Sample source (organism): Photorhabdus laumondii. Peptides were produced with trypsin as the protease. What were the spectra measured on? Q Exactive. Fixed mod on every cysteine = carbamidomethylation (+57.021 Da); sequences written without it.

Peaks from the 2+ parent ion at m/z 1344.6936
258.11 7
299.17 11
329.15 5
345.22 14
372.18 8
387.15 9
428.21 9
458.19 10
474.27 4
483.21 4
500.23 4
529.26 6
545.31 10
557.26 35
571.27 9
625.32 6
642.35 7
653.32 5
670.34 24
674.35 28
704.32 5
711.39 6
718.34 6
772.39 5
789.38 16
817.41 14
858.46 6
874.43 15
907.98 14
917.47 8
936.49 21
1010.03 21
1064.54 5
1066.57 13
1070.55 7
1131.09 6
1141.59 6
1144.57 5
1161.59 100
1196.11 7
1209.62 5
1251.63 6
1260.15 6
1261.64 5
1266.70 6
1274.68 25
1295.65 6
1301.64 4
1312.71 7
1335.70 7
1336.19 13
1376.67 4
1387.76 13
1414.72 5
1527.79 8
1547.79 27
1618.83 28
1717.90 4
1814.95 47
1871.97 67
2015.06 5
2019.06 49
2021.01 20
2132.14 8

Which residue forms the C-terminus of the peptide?
That is arginine (R).

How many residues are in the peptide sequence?
The peptide has 24 residues.

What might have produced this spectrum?
VAQEEIFGPVACLLPFKDEAEGLR (prob. 0.99)

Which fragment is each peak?
y10 = 1161.59, y17 = 1871.97, y18 = 2019.06, y16 = 1814.95, b5 = 557.26, y6 = 674.35, y14 = 1618.83, y13 = 1547.79, y11 = 1274.68, b6 = 670.34, y17++ = 936.49, y18++ = 1010.03, y7 = 789.38, b8 = 874.43, y16++ = 907.98, y3 = 345.22, b7 = 817.41, y19++ = 1066.57, y12 = 1387.76, b3 = 299.17, y5 = 545.31, int AQEE = 458.19, b4 = 428.21, int QEE = 387.15, y8 = 917.47, y19 = 2132.14, int EEI = 372.18, b14 = 1527.79, b10 = 1070.55, int QE = 258.11, a6 = 642.35, b11 = 1141.59, y20++ = 1131.09, a5 = 529.26, int AQE = 329.15, y9 = 1064.54, b6-NH3 = 653.32, y10-NH3 = 1144.57, y4 = 474.27, int QEEI = 500.23, y15 = 1717.90

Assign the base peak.
m/z 1161.59, ion y10, the last 10 residues (PFKDEAEGLR), charge 1+.

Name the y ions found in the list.
y3, y4, y5, y6, y7, y8, y9, y10, y11, y12, y13, y14, y15, y16, y17, y18, y19 and y20.